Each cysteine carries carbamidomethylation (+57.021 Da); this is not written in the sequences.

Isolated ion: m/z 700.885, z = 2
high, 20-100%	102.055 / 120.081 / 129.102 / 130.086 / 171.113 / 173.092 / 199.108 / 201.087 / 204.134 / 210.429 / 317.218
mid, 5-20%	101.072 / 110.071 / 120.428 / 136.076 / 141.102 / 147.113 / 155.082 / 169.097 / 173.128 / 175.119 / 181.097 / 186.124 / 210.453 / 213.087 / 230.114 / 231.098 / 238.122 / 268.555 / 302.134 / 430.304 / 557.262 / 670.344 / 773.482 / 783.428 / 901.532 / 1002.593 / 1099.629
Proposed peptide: unassigned

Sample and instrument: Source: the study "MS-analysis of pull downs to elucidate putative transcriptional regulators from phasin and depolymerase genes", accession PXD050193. The material is from Cupriavidus necator H16. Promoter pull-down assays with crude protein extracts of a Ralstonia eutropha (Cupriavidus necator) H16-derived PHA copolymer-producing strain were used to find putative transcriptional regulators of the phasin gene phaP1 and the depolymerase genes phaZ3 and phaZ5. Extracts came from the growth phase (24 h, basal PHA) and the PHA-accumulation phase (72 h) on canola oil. Sample details: strain: Re2058/pCB113 (derived from H16); material: promoter pull-down eluate from crude protein extract; medium: mineral salts medium with canola oil and urea; treatment: promoter DNA pull-down. The digesting enzyme was trypsin. The experiment used Q Exactive HF as its mass spectrometer. The peak lists were processed by MaxQuant, which moves fragments of known charge to their 1+ m/z.